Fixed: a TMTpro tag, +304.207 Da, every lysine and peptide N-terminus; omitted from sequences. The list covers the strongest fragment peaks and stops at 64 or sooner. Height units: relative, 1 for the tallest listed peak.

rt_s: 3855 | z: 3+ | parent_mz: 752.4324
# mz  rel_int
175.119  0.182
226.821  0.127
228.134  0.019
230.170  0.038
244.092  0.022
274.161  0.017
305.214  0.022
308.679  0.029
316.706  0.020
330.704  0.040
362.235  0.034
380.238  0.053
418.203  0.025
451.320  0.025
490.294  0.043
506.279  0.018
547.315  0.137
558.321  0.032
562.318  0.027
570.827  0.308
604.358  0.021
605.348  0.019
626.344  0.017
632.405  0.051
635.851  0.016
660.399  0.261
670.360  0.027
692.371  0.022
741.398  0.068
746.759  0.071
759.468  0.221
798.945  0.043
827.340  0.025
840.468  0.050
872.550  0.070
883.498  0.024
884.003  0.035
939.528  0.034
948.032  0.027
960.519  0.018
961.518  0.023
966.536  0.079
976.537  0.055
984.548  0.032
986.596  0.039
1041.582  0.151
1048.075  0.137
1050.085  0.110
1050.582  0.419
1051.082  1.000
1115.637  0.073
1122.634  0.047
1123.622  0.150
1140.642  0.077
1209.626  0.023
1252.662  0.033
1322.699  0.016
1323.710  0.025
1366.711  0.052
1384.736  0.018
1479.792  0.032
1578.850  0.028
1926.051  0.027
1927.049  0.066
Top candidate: GQGIVLNEPSVVAIRQDR - 99%
Modifications: only the fixed ones; Precursor error: +1.6 ppm; Bond coverage: 10 of 17; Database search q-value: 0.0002; Neutral mass: 2254.275 Da; Stretches of unproven order: P9-R15, Q16-D17
Peak assignments:
ion	m/z
y1	175.119
y3	418.203
y10	1140.642
y10++	570.827
y12++	692.371
y16++	883.498
b1	362.235
b2	490.294
b3	547.315
b4	660.399
b5	759.468
b6	872.550
b7	986.596
b8	1115.637
y5-NH3	670.360
y6-NH3	741.398
y7-NH3	840.468
y8-NH3	939.528
y10-H2O	1122.634
y10-NH3	1123.622
y10-NH3++	562.318
y11-NH3	1252.662
y11-H2O++	626.344
y12-NH3	1366.711
y13-NH3	1479.792
y14-NH3	1578.850
a4	632.405
p-NH3+++	746.759
internal LN	228.134
internal NE	244.092
cleaved tag	305.214
y16++ 13C	884.003

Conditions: The sample was digested using trypsin. Spectrometer: Orbitrap Fusion Lumos.